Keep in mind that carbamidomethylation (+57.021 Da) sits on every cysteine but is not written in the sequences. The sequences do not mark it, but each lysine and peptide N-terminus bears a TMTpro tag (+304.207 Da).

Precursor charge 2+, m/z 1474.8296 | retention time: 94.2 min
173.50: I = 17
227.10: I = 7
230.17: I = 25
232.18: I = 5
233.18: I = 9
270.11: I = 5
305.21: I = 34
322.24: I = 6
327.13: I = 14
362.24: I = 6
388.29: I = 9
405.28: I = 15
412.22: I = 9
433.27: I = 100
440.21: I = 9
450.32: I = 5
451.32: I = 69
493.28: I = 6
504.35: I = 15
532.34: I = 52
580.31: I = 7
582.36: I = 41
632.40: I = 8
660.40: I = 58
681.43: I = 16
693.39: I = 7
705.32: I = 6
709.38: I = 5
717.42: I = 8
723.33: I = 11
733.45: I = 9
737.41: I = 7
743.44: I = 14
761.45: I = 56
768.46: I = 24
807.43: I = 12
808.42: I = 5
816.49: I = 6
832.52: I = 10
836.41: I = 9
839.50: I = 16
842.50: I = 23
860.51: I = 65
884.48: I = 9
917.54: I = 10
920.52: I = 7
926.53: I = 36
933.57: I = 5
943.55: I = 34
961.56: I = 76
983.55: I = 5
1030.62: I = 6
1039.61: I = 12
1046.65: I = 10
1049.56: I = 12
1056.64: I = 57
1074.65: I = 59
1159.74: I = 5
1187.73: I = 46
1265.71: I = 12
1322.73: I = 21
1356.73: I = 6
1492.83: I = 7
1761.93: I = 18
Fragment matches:
mz,ion
227.10,int. PE
270.11,int. PGD
305.21,intact tag
327.13,int. PGDG
405.28,a1
433.27,b1
440.21,int. PGDGI
451.32,y1
504.35,a2
532.34,b2
582.36,y2
632.40,a3
660.40,b3
681.43,y3
733.45,a4
743.44,b4-H2O
761.45,b4
768.46,y4
832.52,a5
839.50,y5
842.50,b5-H2O
860.51,b5
926.53,y6
933.57,a6
943.55,b6-H2O
961.56,b6
1039.61,y7
1046.65,a7
1056.64,b7-H2O
1074.65,b7
1159.74,a8
1187.73,b8
1265.71,y9
1322.73,y10
1492.83,y12
1761.93,y15
Rank 1: QVQTVTLIPGDGIGPEISASVMK 99%
Elemental formula: C118[13C]14H224N28[15N]4O40S
Theoretical neutral mass: 2947.6549 Da
Mass error: -3.5 ppm
Matched intensity: 82%
Backbone bonds with an ion: 18 of 22
From protein: Isocitrate dehydrogenase [NAD] subunit, mitochondrial (Idh3a, A6J4M0)
Residues: 38-60
Precursor neutral mass: 2947.645 Da

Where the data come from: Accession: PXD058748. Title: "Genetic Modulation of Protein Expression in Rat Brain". Sampled organism(s): Rattus norvegicus. Sample details: material: whole brain. Cleavage enzyme: trypsin. The peptide ions were fragmented by HCD; the mass spectrometer was Orbitrap Fusion.